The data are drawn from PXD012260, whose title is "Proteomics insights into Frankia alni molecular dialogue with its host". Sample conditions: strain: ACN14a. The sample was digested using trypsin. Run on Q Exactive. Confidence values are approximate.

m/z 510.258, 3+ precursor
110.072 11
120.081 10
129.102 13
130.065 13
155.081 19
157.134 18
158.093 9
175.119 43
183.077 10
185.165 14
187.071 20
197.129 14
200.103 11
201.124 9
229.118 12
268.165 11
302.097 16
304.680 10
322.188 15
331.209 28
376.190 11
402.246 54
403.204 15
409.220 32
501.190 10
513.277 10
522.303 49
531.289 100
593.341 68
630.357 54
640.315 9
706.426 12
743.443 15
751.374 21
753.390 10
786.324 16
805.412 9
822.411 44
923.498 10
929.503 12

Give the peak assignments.
175.119	y1+
331.209	y3+
402.246	y4+
531.289	y5+
630.357	y6+
743.443	y7+
929.503	y9+
200.103	b2+
501.190	b5+
786.324	b8+
158.093	y1-NH3+
513.277	y5-H2O+
183.077	b2-NH3+
187.071	internal-DA
201.124	internal-VE-CO
229.118	internal-VE
302.097	internal-DDA

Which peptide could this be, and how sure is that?
AQDDAVGELVEAGVR
Confidence: firm
Another precursor seems to contribute: LAHGGSIDALALSFR, charge 3, m/z 509.95; its peaks: b3+ 322.188, y3+ 409.220, y4+ 522.303, y5+ 593.341, y6+ 706.426, b8+ 751.374, b9+ 822.411